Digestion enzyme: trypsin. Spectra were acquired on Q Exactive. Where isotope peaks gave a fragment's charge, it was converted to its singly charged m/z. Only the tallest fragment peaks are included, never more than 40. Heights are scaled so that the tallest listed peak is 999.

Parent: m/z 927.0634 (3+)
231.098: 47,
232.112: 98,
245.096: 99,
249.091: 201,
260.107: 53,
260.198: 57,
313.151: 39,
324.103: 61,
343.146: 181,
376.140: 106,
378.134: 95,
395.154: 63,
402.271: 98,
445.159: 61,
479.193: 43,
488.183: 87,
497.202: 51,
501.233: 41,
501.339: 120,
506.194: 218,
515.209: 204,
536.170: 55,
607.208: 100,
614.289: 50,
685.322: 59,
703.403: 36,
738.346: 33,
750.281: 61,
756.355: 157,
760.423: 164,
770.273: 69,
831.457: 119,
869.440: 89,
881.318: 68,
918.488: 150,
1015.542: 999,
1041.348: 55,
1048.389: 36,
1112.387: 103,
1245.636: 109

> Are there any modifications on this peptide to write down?
Modified: yes (oxidation on M1, oxidation on M6, carbamidomethylation on C8 and carbamidomethylation on C11).

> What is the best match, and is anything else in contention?
#1 M[+15.9949]TEQPM[+15.9949]MC[+57.0215]AYC[+57.0215]VTEPSAGSDVAAIK (prob. 90%)
#2 M[+15.9949]TEQPMM[+15.9949]C[+57.0215]AYC[+57.0215]VTEPSAGSDVAAIK (prob. 10%)

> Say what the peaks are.
1015.54 y11; 506.19 b4; 515.21 int(PSAGSD); 249.09 b2; 760.42 y8; 918.49 y10; 501.34 y5; 831.46 y9; 1245.64 y13; 1112.39 b9; 607.21 int(PM[+15.9949]MC[+57.0215]A); 245.10 int(PM[+15.9949]); 402.27 y4; 232.11 int(C[+57.0215]V-CO); 378.13 b3; 488.18 b4-H2O; 770.27 int(PM[+15.9949]MC[+57.0215]AY); 881.32 b7; 324.10 int(YC[+57.0215]); 750.28 b6; 260.20 y2; 536.17 int(PM[+15.9949]MC[+57.0215]); 1041.35 b8; 260.11 int(C[+57.0215]V); 231.10 int(TE); 313.15 int(PSAG); 1048.39 b9-CH4SO; 703.40 y7

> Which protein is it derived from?
Medium-chain specific acyl-CoA dehydrogenase, mitochondrial (Acadm, P45952), residues 149 to 173.

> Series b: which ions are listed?
b2, b3, b4, b6, b7, b8 and b9.

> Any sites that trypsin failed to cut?
No.